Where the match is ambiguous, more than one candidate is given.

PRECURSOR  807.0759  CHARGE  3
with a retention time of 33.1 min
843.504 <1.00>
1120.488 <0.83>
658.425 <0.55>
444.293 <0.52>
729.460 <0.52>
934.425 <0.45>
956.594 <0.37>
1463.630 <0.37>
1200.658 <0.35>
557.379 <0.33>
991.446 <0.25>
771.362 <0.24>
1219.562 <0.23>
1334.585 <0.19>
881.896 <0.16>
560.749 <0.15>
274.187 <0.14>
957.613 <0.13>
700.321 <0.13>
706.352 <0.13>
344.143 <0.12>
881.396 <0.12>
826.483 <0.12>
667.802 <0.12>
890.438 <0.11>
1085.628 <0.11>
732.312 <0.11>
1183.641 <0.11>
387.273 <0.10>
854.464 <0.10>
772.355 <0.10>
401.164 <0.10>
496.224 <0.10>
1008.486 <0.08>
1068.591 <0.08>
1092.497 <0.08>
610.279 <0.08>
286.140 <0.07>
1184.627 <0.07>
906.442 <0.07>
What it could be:
* DDVRVDAYGEVDELNATLGLVR	50%
* DDVRVDAYGEVDELNATIGLVR	50%
These differ only by I and L, which have the same mass.
Fragment annotation for the first candidate: 843.504 y8+; 1120.488 b10+; 658.425 y6+; 444.293 y4+; 729.460 y7+; 934.425 b8+; 956.594 y9+; 1463.630 b13+; 1200.658 y11+; 557.379 y5+; 991.446 b9+; 771.362 b7+; 1219.562 b11+; 1334.585 b12+; 881.896 b16++ M+1; 560.749 b10++; 274.187 y2+; 700.321 b6+; 344.143 int(EVD); 881.396 b16++; 826.483 y8-NH3+; 667.802 b12++; 1085.628 y10+; 732.312 b13++; 1183.641 y11-NH3+; 387.273 y3+; 401.164 int(GEVD); 496.224 b9++; 1092.497 a10+; 610.279 b11++; 286.140 int(VDA)

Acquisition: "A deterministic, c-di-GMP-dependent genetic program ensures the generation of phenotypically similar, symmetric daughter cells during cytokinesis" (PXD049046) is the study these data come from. Species sampled: Myxococcus xanthus. Sample details: material: cells; treatment: biotin 100 µM and cephalexin 35 µg/ml; time: 4 h; medium: 1% CTT liquid medium; extract: streptavidin enrichment of biotinylated proteins, on-bead tryptic digest. Proteins were cut into peptides with trypsin. The peptide ions were fragmented by HCD; the mass spectrometer was Orbitrap Exploris 480.